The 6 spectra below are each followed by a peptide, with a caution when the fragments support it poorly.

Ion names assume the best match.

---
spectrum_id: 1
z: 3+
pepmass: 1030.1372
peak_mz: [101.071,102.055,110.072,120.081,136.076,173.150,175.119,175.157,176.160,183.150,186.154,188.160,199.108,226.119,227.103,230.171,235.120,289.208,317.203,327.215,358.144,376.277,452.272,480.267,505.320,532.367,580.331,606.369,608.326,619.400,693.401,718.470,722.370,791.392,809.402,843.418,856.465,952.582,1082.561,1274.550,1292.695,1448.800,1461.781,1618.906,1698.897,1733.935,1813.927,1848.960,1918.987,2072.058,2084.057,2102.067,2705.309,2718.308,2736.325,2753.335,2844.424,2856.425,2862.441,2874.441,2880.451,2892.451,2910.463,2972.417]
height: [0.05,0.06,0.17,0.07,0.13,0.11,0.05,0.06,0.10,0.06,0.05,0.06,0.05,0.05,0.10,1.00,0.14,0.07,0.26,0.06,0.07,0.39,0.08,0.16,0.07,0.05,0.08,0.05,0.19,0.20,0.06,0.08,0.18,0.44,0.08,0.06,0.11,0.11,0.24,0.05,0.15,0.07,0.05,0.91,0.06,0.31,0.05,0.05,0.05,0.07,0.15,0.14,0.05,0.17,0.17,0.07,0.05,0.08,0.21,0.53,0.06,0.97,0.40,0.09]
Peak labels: [(376.277, "y1+"), (505.320, "y2+"), (606.369, "y3+"), (693.401, "y4+"), (856.465, "y5+"), (1082.561, "y7+"), (1292.695, "y9+"), (1448.800, "y10+"), (1618.906, "y12+"), (1733.935, "y13+"), (1848.960, "y14+"), (317.203, "b1+"), (480.267, "b2+"), (608.326, "b3+"), (722.370, "b4+"), (2102.067, "y17-H3PO4+"), (791.392, "b5-H3PO4+"), (289.208, "a1+"), (452.272, "a2+"), (580.331, "a3+"), (199.108, "PE-CO internal"), (227.103, "PE internal"), (327.215, "GIR internal"), (101.071, "Q immonium"), (102.055, "E immonium"), (136.076, "Y immonium"), (230.171, "cleaved tag")]
Proposed sequence: [TMT6plex]-SYQNS[Phospho]PSS[Phospho]DDGIRPLPEYSTEK[TMT6plex] (confidence 50%); else [TMT6plex]-SYQNS[Phospho]PS[Phospho]SDDGIRPLPEYSTEK[TMT6plex] (confidence 35%); else [TMT6plex]-SYQNSPS[Phospho]S[Phospho]DDGIRPLPEYSTEK[TMT6plex] (confidence 15%)
The doubt is over which residue is modified.

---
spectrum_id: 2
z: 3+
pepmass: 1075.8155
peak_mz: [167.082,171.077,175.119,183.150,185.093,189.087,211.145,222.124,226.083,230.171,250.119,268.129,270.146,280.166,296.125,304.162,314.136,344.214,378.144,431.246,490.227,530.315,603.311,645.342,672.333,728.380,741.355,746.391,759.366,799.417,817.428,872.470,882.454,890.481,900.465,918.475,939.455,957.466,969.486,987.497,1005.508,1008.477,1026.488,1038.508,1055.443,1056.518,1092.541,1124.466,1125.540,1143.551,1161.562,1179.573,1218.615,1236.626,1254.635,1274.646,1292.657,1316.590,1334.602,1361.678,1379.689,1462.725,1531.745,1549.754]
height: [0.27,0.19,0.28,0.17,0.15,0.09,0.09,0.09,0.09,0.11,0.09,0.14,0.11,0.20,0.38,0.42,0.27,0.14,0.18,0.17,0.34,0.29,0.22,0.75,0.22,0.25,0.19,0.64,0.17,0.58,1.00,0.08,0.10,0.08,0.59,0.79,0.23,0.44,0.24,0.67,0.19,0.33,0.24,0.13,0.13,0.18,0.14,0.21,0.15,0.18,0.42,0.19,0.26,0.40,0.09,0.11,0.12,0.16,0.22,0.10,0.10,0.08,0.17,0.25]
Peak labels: [(175.119, "y1+"), (304.162, "y2+"), (490.227, "y4+"), (603.311, "y5+"), (1055.443, "y9+"), (344.214, "b1+"), (431.246, "b2+"), (530.315, "b3+"), (645.342, "b4+"), (746.391, "b5+"), (817.428, "b6+"), (918.475, "b7+"), (1005.508, "b8+"), (1092.541, "b9+"), (1179.573, "b10+"), (1292.657, "b11+"), (1379.689, "b12+"), (672.333, "y6-H3PO4+"), (759.366, "y7-H3PO4+"), (957.466, "y9-H3PO4+"), (1124.466, "y10-H3PO4+"), (1334.602, "y12-H3PO4+"), (728.380, "b5-H2O+"), (799.417, "b6-H2O+"), (900.465, "b7-H2O+"), (987.497, "b8-H2O+"), (1161.562, "b10-H2O+"), (1274.646, "b11-H2O+"), (1361.678, "b12-H2O+"), (1462.725, "b13-H2O+"), (890.481, "a7+"), (167.082, "PS-H2O internal"), (171.077, "TS-H2O internal"), (183.150, "PL-CO internal"), (185.093, "PS internal"), (189.087, "TS internal"), (211.145, "PL internal"), (296.125, "PSE-H2O internal"), (314.136, "PSE internal"), (378.144, "PLS[Phospho] internal"), (230.171, "cleaved tag")]
Proposed sequence: [TMT6plex]-NSVDTATSSSLSTPSEPLS[Phospho]PTSS[Phospho]LGEER (confidence 90%)

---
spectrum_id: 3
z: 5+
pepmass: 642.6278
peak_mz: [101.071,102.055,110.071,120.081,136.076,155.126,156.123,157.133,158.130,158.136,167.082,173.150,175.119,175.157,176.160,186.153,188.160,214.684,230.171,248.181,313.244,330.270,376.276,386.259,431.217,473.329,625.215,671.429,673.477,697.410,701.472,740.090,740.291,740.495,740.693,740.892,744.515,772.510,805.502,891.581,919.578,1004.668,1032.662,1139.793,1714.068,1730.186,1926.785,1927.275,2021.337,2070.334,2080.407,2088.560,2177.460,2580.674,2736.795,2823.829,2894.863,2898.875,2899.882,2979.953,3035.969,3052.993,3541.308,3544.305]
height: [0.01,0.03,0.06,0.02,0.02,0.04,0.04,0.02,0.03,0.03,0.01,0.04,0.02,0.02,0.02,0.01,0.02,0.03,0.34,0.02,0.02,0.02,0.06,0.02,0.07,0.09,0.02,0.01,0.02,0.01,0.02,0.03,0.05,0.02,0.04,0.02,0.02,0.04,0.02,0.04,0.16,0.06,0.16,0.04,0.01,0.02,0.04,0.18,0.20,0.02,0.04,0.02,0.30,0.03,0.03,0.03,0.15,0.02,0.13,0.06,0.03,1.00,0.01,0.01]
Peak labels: [(376.276, "y1+"), (473.329, "y2+"), (1139.793, "y6+"), (2080.407, "y10+"), (2177.460, "y11+"), (701.472, "b2+"), (772.510, "b3+"), (919.578, "b4+"), (1032.662, "b5+"), (2070.334, "b10+"), (2736.795, "b14+"), (673.477, "a2+"), (744.515, "a3+"), (891.581, "a4+"), (1004.668, "a5+"), (102.055, "E immonium"), (120.081, "F immonium"), (230.171, "cleaved tag")]
Proposed sequence: [TMT6plex]-NK[TMT6plex]AFIPPK[TMT6plex]EK[TMT6plex]PIVK[TMT6plex]PK[TMT6plex] (confidence 99%)

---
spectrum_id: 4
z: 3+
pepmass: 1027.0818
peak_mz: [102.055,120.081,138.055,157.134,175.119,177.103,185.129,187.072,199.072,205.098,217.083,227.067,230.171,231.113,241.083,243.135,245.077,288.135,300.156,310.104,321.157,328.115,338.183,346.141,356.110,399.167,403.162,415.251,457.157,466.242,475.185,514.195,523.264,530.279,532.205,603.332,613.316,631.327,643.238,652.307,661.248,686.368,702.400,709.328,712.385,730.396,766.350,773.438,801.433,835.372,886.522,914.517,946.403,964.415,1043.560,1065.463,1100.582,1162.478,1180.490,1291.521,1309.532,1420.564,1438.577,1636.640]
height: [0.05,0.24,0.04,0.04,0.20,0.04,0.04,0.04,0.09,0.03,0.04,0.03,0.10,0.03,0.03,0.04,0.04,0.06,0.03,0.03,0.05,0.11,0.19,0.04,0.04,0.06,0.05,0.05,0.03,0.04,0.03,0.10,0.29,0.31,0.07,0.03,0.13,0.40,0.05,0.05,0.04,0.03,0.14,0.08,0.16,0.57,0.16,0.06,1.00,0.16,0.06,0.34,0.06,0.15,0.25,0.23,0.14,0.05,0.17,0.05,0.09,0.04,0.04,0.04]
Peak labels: [(175.119, "y1+"), (338.183, "y2+"), (466.242, "y3+"), (523.264, "y4+"), (652.307, "y5+"), (709.328, "y6+"), (766.350, "y7+"), (415.251, "b2+"), (530.279, "b3+"), (631.327, "b4+"), (730.396, "b5+"), (801.433, "b6+"), (914.517, "b7+"), (1043.560, "b8+"), (1100.582, "b9+"), (321.157, "y2-NH3+"), (835.372, "y8-H3PO4+"), (964.415, "y9-H3PO4+"), (1065.463, "y10-H3PO4+"), (1180.490, "y11-H3PO4+"), (1309.532, "y12-H3PO4+"), (1438.577, "y13-H3PO4+"), (613.316, "b4-H2O+"), (712.385, "b5-H2O+"), (603.332, "a4+"), (702.400, "a5+"), (773.438, "a6+"), (886.522, "a7+"), (157.134, "AI-CO internal"), (177.103, "GF-CO internal"), (185.129, "AI internal"), (187.072, "EG internal"), (199.072, "DT-H2O internal"), (205.098, "GF internal"), (217.083, "DT internal"), (227.067, "DE-H2O internal"), (243.135, "IE internal"), (245.077, "DE internal"), (300.156, "IEG internal"), (102.055, "E immonium"), (120.081, "F immonium"), (230.171, "cleaved tag")]
Proposed sequence: [TMT6plex]-GQDTVAIEGFT[Phospho]DEEDTES[Phospho]GGEGQYR (confidence 98%)

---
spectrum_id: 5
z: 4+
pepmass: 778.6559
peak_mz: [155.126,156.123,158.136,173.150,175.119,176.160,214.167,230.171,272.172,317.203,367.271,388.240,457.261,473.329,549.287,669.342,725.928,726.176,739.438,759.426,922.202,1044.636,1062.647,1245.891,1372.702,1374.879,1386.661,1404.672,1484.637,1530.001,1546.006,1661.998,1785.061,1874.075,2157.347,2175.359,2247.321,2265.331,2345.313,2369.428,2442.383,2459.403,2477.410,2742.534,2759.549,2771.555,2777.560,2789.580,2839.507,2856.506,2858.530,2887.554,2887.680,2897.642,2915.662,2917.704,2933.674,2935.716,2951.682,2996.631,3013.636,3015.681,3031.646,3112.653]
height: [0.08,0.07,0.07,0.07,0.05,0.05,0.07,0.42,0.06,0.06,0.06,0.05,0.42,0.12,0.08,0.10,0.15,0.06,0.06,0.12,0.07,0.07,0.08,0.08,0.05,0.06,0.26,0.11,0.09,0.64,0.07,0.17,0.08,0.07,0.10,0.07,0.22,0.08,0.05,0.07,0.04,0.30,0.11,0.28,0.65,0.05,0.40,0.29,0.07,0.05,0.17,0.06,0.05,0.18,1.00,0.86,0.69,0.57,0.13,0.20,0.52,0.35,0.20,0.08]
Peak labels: [(473.329, "y2+"), (1530.001, "y8+"), (2345.313, "y14+"), (317.203, "b1+"), (388.240, "b2+"), (2247.321, "y14-H3PO4+"), (2459.403, "y16-H3PO4+"), (457.261, "b3-H3PO4+"), (669.342, "b5-H3PO4+"), (1484.637, "b11-H3PO4+"), (230.171, "cleaved tag")]
Proposed sequence: [TMT6plex]-SAS[Phospho]PDYNRTNS[Phospho]PSSAK[TMT6plex]K[TMT6plex]PK[TMT6plex] (confidence 80%); else [TMT6plex]-SAS[Phospho]PDYNRT[Phospho]NSPSSAK[TMT6plex]K[TMT6plex]PK[TMT6plex] (confidence 5%); else another sequence or form (confidence 15%)
The doubt is over which residue is modified.

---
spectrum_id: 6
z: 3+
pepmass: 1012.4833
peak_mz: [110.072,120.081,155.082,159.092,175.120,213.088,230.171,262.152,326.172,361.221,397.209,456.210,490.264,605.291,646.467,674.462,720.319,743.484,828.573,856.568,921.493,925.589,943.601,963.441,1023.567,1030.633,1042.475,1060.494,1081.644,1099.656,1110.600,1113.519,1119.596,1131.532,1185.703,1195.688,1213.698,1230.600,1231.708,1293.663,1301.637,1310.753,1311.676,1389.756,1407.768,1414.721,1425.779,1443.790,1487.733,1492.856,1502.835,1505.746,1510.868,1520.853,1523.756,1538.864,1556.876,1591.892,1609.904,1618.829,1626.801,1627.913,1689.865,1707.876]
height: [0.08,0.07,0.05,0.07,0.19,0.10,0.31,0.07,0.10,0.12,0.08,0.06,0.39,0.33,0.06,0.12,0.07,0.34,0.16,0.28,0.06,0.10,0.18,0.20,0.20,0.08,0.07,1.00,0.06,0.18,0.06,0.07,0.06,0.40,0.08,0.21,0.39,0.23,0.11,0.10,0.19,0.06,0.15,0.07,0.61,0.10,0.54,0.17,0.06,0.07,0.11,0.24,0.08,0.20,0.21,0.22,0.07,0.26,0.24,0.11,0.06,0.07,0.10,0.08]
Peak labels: [(175.120, "y1+"), (262.152, "y2+"), (361.221, "y3+"), (490.264, "y4+"), (605.291, "y5+"), (720.319, "y6+"), (963.441, "y9+"), (1060.494, "y10+"), (1131.532, "y11+"), (1230.600, "y12+"), (1301.637, "y13+"), (1414.721, "y14+"), (1626.801, "y16+"), (674.462, "b2+"), (1042.475, "y10-H2O+"), (1113.519, "y11-H2O+"), (743.484, "b3-H3PO4+"), (856.568, "b4-H3PO4+"), (943.601, "b5-H3PO4+"), (1023.567, "b5-H2O+"), (1030.633, "b6-H3PO4+"), (1110.600, "b6-H2O+"), (1311.676, "b8-H3PO4+"), (1523.756, "b10-H3PO4+"), (1707.876, "b12-H3PO4+"), (646.467, "a2+"), (155.082, "PG internal"), (213.088, "PD internal"), (326.172, "PDL internal"), (397.209, "PDLA internal"), (456.210, "PGSVD internal"), (230.171, "cleaved tag")]
Proposed sequence: [TMT6plex]-SK[TMT6plex]S[Phospho]ISSS[Phospho]NPDLAVAPGSVDDEVSR (confidence 75%); else [TMT6plex]-SK[TMT6plex]S[Phospho]ISS[Phospho]SNPDLAVAPGSVDDEVSR (confidence 10%); else another sequence or form (confidence 15%)
The doubt is over which residue is modified.

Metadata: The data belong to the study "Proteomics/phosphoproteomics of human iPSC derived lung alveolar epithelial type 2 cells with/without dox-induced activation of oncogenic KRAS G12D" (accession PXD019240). The sample was obtained from Homo sapiens. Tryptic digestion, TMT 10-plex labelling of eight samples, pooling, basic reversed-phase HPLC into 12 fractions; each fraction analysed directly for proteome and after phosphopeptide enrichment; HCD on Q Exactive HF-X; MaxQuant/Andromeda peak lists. Enzyme: trypsin. Run on Q Exactive HF-X. The peak lists were processed by MaxQuant, which moves fragments of known charge to their 1+ m/z.